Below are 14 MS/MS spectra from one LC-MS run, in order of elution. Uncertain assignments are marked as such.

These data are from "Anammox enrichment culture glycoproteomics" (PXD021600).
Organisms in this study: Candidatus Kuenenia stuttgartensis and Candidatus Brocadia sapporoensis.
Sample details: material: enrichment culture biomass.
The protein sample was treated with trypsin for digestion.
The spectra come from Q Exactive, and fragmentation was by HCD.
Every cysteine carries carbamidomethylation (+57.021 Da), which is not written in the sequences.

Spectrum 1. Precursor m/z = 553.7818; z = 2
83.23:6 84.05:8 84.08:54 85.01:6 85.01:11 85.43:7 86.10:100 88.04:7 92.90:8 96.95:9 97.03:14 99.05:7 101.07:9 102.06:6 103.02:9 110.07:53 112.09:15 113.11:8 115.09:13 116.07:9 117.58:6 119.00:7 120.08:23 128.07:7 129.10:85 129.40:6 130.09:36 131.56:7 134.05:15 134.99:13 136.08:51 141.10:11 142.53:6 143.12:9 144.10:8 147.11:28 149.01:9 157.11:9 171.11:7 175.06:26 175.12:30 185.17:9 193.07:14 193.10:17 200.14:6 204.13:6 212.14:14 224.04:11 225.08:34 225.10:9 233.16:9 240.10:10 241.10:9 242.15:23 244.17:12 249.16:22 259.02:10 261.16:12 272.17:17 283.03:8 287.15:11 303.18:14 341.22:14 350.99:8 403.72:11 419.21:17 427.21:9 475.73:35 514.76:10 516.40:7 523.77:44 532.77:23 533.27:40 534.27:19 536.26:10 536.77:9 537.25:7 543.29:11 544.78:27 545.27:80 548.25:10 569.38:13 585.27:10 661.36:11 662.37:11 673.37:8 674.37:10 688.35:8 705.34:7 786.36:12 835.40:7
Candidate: FRDEMRPR
Match probability: 0.35
Lower-ranked matches: something else, probability 0.65
Peak labels: 175.12 y1; 272.17 y2; 688.35 y5; 419.21 b3; 548.25 b4; 835.40 b6; 157.11 y1-18; 786.36 y6-17; 287.15 b2-17; 544.78 parent-18(2+); 545.27 parent-17(2+); 84.05 imm(E-18); 88.04 imm(D); 102.06 imm(E); 112.09 imm(R-17); 120.08 imm(F)

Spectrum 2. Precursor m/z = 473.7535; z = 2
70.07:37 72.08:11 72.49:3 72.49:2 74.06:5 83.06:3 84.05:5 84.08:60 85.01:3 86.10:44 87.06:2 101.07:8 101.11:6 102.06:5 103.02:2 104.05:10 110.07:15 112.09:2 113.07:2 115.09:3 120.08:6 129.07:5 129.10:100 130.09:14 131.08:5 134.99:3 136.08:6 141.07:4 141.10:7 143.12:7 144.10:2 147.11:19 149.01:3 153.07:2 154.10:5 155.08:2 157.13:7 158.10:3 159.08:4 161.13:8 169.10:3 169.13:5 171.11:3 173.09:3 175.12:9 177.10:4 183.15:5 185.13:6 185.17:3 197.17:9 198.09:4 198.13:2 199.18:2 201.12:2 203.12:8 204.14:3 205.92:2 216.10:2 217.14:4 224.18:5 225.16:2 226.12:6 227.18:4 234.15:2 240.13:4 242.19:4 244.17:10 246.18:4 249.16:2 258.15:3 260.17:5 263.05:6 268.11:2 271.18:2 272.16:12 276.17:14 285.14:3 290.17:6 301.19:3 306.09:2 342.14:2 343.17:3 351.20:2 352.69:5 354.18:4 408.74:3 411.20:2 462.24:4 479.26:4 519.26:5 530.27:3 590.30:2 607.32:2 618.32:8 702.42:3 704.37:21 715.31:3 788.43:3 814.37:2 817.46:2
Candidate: ASGIVQDTR
Match probability: 0.60
Lower-ranked matches: something else, probability 0.40
Peak labels: 175.12 y1; 276.17 y2; 519.26 y4; 618.32 y5; 788.43 y7; 159.08 b2; 216.10 b3; 141.07 b2-18; 198.09 b3-18; 131.08 a2; 72.08 imm(V); 74.06 imm(T); 84.05 imm(Q-17); 86.10 imm(L/I); 101.07 imm(Q); 112.09 imm(R-17)
Looks chimeric with: KLPQQGFK (2+, m/z 473.28): 147.11 y1; 242.19 b2; 351.20 y3; 479.26 y4; 607.32 y5; 704.37 y6; 817.46 y7

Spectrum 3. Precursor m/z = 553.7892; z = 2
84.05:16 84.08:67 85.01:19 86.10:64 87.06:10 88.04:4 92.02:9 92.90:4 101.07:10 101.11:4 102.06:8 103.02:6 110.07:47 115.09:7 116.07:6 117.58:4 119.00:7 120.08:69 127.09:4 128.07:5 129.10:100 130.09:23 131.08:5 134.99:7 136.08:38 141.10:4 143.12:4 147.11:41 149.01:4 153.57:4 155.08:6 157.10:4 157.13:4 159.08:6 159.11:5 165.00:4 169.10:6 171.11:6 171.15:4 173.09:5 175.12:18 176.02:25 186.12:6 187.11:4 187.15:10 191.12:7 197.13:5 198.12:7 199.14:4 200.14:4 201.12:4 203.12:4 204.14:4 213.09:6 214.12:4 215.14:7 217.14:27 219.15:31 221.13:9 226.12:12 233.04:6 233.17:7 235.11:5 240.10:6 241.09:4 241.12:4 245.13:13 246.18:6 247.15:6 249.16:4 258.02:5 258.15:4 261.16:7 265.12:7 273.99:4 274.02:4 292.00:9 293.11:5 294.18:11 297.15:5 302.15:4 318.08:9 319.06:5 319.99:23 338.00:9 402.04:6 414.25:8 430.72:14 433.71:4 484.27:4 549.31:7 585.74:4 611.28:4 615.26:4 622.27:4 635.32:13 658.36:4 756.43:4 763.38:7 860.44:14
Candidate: FVPQACASVK
Match probability: 0.70
Lower-ranked matches: something else, probability 0.30
Peak labels: 147.11 y1; 246.18 y2; 635.32 y6; 763.38 y7; 860.44 y8; 430.72 y8(2+); 247.15 b2; 129.10 y1-18; 130.09 y1-17; 219.15 a2; 84.05 imm(Q-17); 84.08 imm(K-17); 101.07 imm(Q); 101.11 imm(K); 120.08 imm(F)

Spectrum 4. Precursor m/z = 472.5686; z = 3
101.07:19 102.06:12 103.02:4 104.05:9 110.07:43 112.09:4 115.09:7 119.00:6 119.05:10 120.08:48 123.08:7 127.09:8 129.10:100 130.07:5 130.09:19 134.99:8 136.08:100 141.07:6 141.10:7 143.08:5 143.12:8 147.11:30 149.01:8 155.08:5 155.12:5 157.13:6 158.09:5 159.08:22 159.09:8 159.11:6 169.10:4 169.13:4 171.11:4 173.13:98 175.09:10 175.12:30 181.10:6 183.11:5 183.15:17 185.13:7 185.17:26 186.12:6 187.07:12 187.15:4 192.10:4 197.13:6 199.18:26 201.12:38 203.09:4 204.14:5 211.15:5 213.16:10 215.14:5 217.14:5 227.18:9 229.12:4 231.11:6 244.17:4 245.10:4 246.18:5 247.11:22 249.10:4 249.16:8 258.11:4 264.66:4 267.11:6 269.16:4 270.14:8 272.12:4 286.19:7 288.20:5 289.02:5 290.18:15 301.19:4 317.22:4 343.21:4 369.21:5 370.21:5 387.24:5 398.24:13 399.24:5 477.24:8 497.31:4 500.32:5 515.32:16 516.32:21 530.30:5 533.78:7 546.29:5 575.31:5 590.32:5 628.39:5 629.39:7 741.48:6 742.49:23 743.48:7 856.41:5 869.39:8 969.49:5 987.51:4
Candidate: DAYPIEHLSAGDK
Match probability: 0.85
Lower-ranked matches: something else, probability 0.15
Matched intensity: 31%
Peak labels: 147.11 y1; 477.24 y5; 590.32 y6; 856.41 y8; 969.49 y9; 533.78 y10(2+); 187.07 b2; 129.10 y1-18; 130.09 y1-17; 159.08 a2; 102.06 imm(E); 110.07 imm(H); 136.08 imm(Y)

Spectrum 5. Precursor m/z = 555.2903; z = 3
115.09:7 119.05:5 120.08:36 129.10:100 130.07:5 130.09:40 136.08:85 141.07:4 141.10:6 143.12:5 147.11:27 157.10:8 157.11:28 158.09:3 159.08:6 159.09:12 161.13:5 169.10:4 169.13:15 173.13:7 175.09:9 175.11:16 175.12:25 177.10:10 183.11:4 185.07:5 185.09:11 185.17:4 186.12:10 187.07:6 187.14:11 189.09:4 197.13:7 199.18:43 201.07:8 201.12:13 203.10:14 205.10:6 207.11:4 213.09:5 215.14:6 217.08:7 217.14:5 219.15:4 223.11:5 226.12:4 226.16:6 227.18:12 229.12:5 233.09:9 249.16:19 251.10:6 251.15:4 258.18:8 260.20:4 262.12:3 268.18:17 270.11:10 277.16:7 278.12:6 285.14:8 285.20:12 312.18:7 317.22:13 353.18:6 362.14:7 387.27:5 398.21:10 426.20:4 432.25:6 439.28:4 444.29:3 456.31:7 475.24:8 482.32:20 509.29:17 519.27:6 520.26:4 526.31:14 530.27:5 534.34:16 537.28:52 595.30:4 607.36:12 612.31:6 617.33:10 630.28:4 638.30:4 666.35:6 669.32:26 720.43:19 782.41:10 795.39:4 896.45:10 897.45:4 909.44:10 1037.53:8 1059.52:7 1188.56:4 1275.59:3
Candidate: KGEEGEEGKWFLVR
Match probability: 0.75
Lower-ranked matches: something else, probability 0.25
Peak labels: 175.12 y1; 387.27 y3; 534.34 y4; 720.43 y5; 186.12 b2; 630.28 b6; 157.11 y1-18; 158.09 y1-17; 509.29 y8-17(2+); 666.35 y11-18(2+); 169.10 b2-17; 426.20 b4-18; 120.08 imm(F); 159.09 imm(W)
Looks chimeric with: LLYSEYNIGHYHR (3+, m/z 555.61): 227.18 b2; 475.24 y3; 612.31 y4; 669.32 y5; 782.41 y6; 896.45 y7; 1059.52 y8; 1188.56 y9; 1275.59 y10

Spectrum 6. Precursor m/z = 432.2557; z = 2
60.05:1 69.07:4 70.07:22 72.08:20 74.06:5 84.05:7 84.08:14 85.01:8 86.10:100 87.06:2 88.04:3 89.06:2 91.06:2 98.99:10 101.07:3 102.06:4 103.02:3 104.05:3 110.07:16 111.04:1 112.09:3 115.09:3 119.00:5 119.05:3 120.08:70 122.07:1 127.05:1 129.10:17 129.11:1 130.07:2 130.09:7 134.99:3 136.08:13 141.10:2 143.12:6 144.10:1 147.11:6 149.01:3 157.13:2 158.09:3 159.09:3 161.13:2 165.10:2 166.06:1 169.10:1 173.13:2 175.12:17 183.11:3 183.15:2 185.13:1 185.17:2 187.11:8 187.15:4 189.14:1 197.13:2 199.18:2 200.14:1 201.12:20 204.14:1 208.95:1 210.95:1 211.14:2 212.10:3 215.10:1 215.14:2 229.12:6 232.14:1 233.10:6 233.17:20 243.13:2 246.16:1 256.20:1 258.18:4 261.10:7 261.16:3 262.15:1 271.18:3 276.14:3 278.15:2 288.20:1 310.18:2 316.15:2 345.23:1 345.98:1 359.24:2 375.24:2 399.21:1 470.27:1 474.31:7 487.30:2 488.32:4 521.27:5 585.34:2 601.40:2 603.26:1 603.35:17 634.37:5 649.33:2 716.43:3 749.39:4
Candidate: FLESVIR
Match probability: 0.70
Lower-ranked matches: something else, probability 0.30
Peak labels: 175.12 y1; 288.20 y2; 474.31 y4; 603.35 y5; 716.43 y6; 261.16 b2; 158.09 y1-17; 271.18 y2-17; 585.34 y5-18; 233.17 a2; 169.10 SV-18 internal; 187.11 SV internal; 215.14 LE-28 internal; 243.13 LE internal; 316.15 ESV internal; 60.05 imm(S); 72.08 imm(V); 84.05 imm(E-18); 86.10 imm(L/I); 102.06 imm(E); 112.09 imm(R-17); 120.08 imm(F)

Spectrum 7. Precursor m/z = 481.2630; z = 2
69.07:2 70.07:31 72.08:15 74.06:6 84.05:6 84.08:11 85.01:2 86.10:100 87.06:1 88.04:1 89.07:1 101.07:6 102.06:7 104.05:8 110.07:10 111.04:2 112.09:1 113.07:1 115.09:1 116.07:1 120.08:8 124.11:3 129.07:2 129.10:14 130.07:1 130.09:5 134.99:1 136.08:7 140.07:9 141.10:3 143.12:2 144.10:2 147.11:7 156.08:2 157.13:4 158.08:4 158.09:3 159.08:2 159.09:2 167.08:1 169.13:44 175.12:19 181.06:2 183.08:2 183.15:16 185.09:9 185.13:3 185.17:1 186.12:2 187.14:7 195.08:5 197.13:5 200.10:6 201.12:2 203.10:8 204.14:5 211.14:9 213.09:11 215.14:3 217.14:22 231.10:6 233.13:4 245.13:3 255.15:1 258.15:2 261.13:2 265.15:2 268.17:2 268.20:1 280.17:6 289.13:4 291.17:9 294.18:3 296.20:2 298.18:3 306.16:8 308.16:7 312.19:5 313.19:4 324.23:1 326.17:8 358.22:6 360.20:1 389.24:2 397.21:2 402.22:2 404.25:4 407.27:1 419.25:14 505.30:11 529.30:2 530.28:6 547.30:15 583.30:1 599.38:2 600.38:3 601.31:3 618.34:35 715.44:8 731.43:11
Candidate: ETIAQLMR
Match probability: 0.98
Matched intensity: 42%
Peak labels: 175.12 y1; 306.16 y2; 419.25 y3; 547.30 y4; 618.34 y5; 731.43 y6; 231.10 b2; 158.09 y1-17; 289.13 y2-17; 402.22 y3-17; 529.30 y4-18; 530.28 y4-17; 601.31 y5-17; 213.09 b2-18; 326.17 b3-18; 397.21 b4-18; 102.06 a1; 203.10 a2; 313.19 IAQ internal; 74.06 imm(T); 84.05 imm(E-18); 86.10 imm(L/I); 101.07 imm(Q); 104.05 imm(M); 112.09 imm(R-17)
Looks chimeric with: LMPLTLSGK (2+, m/z 480.29): 147.11 y1; 204.14 y2; 245.13 b2; 291.17 y3; 404.25 y4; 505.30 y5; 715.44 y7

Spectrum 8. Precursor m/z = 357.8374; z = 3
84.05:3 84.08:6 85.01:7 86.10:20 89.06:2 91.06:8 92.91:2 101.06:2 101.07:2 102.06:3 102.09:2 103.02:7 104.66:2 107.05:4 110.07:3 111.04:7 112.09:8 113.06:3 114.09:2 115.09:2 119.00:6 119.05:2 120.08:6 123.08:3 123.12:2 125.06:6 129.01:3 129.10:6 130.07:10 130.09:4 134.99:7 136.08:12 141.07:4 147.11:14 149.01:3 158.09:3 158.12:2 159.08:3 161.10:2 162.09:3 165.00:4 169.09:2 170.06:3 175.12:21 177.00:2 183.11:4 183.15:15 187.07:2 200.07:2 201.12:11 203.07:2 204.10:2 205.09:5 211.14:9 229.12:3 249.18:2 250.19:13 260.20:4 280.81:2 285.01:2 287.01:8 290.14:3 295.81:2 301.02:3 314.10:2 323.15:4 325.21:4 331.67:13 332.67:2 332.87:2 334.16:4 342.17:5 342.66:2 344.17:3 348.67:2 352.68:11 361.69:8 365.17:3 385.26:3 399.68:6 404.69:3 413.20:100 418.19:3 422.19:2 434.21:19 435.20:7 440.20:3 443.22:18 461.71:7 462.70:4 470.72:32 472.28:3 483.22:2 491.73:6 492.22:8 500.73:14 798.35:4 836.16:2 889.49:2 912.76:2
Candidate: unassigned

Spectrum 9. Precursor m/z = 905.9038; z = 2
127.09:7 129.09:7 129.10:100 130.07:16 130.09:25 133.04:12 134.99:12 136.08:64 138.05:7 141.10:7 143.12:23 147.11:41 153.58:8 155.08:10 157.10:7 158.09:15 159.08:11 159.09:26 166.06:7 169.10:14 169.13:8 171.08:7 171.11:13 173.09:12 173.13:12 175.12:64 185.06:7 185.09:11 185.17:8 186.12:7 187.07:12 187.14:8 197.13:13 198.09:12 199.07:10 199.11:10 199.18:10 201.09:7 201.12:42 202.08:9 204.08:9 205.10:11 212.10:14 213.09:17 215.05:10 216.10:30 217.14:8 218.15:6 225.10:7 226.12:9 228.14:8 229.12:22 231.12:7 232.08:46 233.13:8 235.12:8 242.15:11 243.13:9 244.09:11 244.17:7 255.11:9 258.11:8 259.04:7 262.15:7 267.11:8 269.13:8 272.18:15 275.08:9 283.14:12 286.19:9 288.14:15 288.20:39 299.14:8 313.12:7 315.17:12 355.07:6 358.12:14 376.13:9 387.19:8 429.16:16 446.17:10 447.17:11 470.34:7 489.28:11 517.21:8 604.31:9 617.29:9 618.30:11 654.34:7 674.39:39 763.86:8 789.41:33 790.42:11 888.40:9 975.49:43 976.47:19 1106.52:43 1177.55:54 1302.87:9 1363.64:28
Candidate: no confident match

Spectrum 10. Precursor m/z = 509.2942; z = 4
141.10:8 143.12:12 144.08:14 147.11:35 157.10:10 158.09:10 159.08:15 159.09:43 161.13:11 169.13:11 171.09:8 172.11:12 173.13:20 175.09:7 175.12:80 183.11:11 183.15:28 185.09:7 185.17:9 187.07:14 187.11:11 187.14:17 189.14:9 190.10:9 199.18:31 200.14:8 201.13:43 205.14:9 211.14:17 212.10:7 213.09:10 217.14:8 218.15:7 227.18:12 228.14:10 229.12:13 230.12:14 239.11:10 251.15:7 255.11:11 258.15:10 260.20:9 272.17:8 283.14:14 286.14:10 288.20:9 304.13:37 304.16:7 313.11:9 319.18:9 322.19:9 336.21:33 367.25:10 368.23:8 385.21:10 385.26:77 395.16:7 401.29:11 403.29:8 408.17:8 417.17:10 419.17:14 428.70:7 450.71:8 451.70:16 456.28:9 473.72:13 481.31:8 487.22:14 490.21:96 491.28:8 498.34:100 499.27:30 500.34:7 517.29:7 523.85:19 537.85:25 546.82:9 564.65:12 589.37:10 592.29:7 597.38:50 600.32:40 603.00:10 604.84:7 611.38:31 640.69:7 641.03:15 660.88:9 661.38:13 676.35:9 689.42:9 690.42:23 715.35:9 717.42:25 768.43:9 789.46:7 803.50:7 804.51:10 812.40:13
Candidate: unassigned

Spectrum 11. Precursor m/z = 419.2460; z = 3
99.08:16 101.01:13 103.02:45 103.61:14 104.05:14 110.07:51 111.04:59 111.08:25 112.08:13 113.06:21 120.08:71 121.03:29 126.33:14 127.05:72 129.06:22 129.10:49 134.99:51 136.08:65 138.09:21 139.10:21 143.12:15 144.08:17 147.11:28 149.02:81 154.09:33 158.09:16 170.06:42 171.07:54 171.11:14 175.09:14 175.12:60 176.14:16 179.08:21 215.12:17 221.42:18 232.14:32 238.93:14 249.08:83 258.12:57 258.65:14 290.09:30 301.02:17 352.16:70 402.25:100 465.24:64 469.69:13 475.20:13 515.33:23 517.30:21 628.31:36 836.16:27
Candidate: DVHIYILGIGR
Match probability: 0.98
Matched intensity: 31%
Peak labels: 175.12 y1; 232.14 y2; 402.25 y4; 515.33 y5; 352.16 b3; 465.24 b4; 628.31 b5; 158.09 y1-17; 215.12 y2-17; 110.07 imm(H); 136.08 imm(Y)

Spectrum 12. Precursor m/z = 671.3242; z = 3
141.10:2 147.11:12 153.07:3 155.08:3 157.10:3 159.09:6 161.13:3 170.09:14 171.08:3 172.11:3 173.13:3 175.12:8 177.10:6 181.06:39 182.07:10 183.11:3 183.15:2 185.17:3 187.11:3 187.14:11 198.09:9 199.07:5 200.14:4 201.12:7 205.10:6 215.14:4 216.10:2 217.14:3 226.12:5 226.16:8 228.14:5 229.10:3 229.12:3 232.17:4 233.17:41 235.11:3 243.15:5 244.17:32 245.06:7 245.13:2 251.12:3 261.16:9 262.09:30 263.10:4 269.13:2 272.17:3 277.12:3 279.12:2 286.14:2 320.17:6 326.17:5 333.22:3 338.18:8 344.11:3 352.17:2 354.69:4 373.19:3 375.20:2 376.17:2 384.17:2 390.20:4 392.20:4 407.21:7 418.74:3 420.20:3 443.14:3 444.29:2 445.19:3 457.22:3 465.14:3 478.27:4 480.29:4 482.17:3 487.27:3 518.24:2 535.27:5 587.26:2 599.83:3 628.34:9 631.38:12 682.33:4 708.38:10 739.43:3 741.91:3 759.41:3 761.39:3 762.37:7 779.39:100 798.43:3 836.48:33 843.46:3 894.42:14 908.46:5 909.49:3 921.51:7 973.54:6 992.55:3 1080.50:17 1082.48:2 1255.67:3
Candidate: GDLSNTTQMGVEAPMFSVK
Match probability: 0.30
Lower-ranked matches: something else, probability 0.70
Peak labels: 147.11 y1; 333.22 y3; 480.29 y4; 708.38 y6; 354.69 y6(2+); 908.46 y8; 286.14 b3

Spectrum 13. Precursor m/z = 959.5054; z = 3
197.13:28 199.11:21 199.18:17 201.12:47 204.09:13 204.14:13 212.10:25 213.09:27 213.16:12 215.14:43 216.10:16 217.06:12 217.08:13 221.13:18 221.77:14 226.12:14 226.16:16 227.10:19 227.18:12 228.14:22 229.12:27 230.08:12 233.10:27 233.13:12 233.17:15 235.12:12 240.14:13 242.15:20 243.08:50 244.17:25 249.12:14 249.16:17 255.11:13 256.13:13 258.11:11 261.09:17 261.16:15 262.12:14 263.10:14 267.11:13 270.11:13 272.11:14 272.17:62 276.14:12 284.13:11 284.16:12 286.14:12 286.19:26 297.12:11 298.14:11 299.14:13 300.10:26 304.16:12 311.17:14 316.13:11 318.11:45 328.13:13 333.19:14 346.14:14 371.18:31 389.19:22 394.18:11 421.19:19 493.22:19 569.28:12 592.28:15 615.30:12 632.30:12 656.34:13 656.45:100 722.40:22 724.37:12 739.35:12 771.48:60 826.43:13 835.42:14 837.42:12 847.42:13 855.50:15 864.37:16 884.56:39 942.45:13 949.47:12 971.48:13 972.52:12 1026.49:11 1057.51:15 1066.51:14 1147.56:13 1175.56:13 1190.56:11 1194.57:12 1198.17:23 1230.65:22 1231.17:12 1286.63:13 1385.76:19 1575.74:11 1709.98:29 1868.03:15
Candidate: no reliable match

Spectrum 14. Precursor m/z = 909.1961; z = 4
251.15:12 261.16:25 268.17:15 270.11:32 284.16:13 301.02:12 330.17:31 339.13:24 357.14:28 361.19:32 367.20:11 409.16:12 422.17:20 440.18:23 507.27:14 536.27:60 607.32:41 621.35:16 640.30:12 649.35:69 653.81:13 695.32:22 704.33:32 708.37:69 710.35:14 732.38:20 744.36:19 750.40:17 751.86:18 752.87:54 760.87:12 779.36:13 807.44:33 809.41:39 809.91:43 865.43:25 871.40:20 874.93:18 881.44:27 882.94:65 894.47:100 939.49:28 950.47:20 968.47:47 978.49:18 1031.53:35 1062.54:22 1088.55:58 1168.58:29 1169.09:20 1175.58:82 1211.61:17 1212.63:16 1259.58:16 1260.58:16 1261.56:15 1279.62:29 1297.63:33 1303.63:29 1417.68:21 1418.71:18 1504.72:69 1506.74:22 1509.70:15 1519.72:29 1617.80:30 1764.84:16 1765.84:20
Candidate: none found